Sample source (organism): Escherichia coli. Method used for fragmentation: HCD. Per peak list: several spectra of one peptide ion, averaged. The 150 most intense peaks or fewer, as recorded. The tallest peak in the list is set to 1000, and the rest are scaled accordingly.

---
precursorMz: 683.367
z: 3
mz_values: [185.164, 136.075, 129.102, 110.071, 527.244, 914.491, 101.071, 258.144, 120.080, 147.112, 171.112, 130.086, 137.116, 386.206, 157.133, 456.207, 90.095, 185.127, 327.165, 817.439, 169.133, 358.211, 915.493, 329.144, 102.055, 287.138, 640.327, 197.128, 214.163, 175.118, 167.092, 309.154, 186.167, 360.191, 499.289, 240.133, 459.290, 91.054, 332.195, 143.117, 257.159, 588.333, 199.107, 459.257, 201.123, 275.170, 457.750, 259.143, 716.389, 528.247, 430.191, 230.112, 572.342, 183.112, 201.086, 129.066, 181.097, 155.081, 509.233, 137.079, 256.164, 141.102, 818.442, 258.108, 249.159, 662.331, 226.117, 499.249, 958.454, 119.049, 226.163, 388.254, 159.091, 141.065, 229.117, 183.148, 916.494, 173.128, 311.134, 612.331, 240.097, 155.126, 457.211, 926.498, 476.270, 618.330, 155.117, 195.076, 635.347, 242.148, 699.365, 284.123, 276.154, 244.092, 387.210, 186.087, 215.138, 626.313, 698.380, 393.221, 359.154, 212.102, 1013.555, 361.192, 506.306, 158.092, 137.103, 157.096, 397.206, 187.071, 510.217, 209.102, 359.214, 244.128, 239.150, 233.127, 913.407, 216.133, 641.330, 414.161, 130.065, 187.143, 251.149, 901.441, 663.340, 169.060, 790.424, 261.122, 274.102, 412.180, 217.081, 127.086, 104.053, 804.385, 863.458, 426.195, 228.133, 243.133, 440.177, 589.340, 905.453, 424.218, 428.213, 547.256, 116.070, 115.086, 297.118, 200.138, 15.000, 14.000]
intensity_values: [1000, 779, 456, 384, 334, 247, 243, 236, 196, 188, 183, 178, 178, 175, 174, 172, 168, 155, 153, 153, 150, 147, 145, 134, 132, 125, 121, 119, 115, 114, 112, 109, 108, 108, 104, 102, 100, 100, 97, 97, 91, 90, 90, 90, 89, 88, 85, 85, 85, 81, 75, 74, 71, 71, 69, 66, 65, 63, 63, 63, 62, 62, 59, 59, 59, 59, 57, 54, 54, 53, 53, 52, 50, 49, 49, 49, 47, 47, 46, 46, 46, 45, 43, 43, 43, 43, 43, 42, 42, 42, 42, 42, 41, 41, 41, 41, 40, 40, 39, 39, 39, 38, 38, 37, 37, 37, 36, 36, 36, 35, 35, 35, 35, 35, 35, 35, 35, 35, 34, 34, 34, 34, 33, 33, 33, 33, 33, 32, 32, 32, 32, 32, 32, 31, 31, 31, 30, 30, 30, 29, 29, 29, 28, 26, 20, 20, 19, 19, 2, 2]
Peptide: KCGHM(ox)GGK(+8)VLVPTQEAIQK
Probability correct: 0.95
Monoisotopic mass: 2047.0798 Da; Explained intensity: 26%; Bond coverage: 9 of 18; Source protein: Isocitrate lyase (aceA, P0A9G6); Position in protein: 194-212; Organism: Escherichia coli
Peaks accounted for:
101.071 → Imm-Q
102.055 → Imm-E
104.053 → Imm-M
110.071 → Imm-H
129.102 → y1-H2O
130.086 → y1-NH3
147.112 → y1
257.159 → y2-H2O
258.144 → y2-NH3
259.143 → y2-NH3 isotope
275.170 → y2
388.254 → y3
457.750 → y8++
459.290 → y4
509.233 → b5-CH4SO
588.333 → y5
589.340 → y5 isotope
698.380 → y6-H2O
699.365 → y6-NH3
716.389 → y6
817.439 → y7
818.442 → y7 isotope
914.491 → y8
915.493 → y8 isotope
916.494 → y8 2nd isotope
1013.555 → y9